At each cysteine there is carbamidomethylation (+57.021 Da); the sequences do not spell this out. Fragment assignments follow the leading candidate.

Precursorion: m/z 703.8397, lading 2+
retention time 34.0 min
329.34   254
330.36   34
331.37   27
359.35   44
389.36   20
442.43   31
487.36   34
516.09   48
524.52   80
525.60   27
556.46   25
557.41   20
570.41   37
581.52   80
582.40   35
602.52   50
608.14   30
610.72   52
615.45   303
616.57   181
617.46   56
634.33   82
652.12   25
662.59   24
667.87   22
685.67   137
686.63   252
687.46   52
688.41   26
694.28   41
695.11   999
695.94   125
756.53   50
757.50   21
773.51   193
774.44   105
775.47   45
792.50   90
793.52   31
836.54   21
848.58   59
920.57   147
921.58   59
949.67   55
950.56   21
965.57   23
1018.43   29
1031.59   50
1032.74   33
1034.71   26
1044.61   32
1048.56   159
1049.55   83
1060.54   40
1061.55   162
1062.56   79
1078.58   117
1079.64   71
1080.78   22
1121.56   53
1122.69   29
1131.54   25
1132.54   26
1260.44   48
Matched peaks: 695.11: prec-H2O++ | 615.45: y(5) | 773.51: y(7) | 1048.56: y(9) | 920.57: y(8) | 792.50: b(8) | 1049.55: y(9) isotope | 634.33: b(6) | 581.52: y(10)++ | 921.58: y(8) isotope | 756.53: y(7)-NH3 | 1031.59: y(9)-NH3 | 359.35: b(4) | 487.36: b(5) | 1032.74: y(9)-NH3 isotope | 793.52: b(8) isotope | 1131.54: b(11) | 757.50: y(7)-NH3 isotope | 389.36: y(3)
Peptide call: SSAIQM(ox)GTPELEK
Conf.: 90%
Next best: n/a
Mods: oxidation on M6 | Precursor mass error: -7.8 ppm | Share of listed intensity explained: 48% | Bond coverage: 7 of 12 | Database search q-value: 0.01 | Source protein: A-kinase anchor protein 5 (Akap5, D3YVF0) | Taxon: Mus musculus

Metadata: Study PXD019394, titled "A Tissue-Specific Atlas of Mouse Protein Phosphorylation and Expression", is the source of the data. Organism(s): Mus musculus. Protease for the digest: trypsin. Instrument: LTQ Orbitrap; fragmentation: CID. Fragments were measured at unit resolution, so match them within 0.5 m/z.